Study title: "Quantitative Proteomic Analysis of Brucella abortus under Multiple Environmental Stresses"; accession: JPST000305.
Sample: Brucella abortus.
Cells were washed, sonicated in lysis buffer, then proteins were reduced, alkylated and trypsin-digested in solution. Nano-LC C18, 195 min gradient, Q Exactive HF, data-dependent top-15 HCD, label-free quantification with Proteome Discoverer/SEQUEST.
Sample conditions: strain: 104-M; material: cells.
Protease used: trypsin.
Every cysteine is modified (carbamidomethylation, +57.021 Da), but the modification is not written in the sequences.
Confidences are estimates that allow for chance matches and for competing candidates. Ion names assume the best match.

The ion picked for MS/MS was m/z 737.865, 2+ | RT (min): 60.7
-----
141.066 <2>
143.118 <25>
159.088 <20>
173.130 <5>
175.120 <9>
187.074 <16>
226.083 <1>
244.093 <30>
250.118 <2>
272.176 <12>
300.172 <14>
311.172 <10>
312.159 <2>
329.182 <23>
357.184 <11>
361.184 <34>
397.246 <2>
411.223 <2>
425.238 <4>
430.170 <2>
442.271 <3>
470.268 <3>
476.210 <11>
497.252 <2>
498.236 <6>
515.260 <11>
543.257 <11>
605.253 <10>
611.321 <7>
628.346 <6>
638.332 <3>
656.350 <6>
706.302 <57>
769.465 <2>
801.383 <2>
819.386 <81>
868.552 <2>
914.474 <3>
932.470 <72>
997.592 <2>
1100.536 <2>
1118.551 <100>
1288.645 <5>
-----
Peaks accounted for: {"175.120": "y(1)", "187.074": "b(2)", "226.083": "b(3)-H2O", "244.093": "b(3)", "272.176": "internal IW-CO", "300.172": "internal IW", "361.184": "y(3)", "476.210": "y(4)", "515.260": "a(5)", "543.257": "b(5)", "605.253": "y(5)", "628.346": "a(6)", "638.332": "b(6)-H2O", "656.350": "b(6)", "706.302": "y(6)", "801.383": "y(7)-H2O", "819.386": "y(7)", "932.470": "y(8)", "1100.536": "y(9)-H2O", "1118.551": "y(9)", "1288.645": "y(11)"}
Peptide matches: {"GEGIWLITEDGER": 0.99}
Elemental formula: C64H99N17O23
Calculated mass: 1473.7100 Da
Share of listed intensity explained: 78%
Cleavages seen: 10 of 12
Neutral mass: 1473.715 Da
Residues whose order the peaks leave open: G1-E2, G11-E12